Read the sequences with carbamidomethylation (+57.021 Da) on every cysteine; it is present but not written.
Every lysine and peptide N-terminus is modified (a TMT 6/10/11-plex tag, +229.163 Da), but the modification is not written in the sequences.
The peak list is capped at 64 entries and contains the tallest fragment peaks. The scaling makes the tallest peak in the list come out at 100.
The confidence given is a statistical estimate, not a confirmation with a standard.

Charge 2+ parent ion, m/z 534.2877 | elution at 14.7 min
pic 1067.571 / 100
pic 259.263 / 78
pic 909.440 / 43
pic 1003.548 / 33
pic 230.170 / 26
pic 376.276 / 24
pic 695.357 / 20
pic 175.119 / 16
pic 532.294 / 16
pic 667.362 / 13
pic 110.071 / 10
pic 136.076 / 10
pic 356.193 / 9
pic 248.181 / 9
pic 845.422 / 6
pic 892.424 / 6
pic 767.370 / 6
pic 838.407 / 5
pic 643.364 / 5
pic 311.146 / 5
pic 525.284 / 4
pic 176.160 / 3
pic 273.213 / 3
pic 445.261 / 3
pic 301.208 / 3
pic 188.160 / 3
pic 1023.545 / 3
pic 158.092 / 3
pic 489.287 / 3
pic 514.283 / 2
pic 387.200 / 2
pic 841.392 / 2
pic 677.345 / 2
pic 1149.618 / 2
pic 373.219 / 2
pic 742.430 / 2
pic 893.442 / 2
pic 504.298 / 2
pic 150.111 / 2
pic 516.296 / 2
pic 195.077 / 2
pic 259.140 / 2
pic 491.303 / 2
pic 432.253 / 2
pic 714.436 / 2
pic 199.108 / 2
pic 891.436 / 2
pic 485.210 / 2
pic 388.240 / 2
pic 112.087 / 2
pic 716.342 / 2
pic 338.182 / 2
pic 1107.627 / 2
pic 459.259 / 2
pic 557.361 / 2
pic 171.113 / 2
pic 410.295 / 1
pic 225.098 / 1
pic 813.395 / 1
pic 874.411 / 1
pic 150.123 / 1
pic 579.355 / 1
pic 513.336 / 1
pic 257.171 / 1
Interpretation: AGSSYPTR
Certainty: almost certain, 99%
Modified residues: only the fixed ones
Calculated mass: 1066.5610 Da
Precursor error: -0.2 ppm
Matched intensity: 46%
Precursor neutral mass: 1066.561 Da
Order not fixed by the main ion series: G2-S3, P6-T7
Matched peaks: y1 (175.119) | y3 (373.219) | y7 (767.370) | b1 (301.208) | b3 (445.261) | b4 (532.294) | b5 (695.357) | y1-NH3 (158.092) | y2-NH3 (259.140) | y3-NH3 (356.193) | b4-H2O (514.283) | b5-H2O (677.345) | a1 (273.213) | a4 (504.298) | a5 (667.362) | precursor-H2O^2 (525.284) | precursor (1067.571) | imm. R-NH3 (112.087) | imm. Y (136.076) | cleaved tag (230.170)

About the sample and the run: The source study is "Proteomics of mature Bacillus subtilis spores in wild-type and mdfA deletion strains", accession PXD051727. The sample was prepared from Bacillus subtilis PY79. Recorded for this sample: strain: PY79; material: mature spores; extract: high pH reversed-phase peptide fraction; fraction: 2. Protease: trypsin. The mass spectrometer used for acquisition was Orbitrap Fusion.